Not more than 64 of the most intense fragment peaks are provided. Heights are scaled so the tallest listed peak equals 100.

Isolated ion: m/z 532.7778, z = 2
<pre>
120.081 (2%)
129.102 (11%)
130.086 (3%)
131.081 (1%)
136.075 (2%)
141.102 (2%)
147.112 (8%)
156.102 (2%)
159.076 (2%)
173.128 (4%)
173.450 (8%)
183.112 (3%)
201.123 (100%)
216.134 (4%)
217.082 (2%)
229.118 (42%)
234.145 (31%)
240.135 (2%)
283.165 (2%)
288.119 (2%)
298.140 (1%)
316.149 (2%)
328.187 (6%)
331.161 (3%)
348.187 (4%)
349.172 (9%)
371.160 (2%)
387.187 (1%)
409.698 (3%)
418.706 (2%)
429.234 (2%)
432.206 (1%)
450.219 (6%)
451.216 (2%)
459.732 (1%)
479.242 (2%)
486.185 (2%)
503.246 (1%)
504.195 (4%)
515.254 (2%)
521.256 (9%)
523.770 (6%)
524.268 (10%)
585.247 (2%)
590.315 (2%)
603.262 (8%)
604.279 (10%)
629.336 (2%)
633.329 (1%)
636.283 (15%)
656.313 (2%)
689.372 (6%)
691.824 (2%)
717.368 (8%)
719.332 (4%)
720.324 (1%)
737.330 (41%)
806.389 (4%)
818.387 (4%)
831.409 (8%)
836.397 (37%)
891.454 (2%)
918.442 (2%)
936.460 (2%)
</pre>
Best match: [+27.9949]-RGFTNINSK
Conf.: tentative
Other possibilities: RGFT[+27.9949]NINSK (doubtful)
Same sequence; the site is what is uncertain.
Measured neutral mass: 1063.541 Da
Peak labels, assuming the first:
120.081,Imm-F
129.102,y1-H2O+
130.086,y1-NH3+
147.112,y1+
216.134,y2-H2O+
234.145,y2+
331.161,y3-NH3+
348.187,y3+
451.216,b8-NH3++
523.770,prec-H2O++
524.268,prec-NH3++
604.279,b5+
689.372,a6+
717.368,b6+
831.409,b7+
918.442,b8+

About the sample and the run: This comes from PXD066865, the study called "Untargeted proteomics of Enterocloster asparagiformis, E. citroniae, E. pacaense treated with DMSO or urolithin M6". Protease used: trypsin. Instrument for these spectra: Orbitrap Fusion.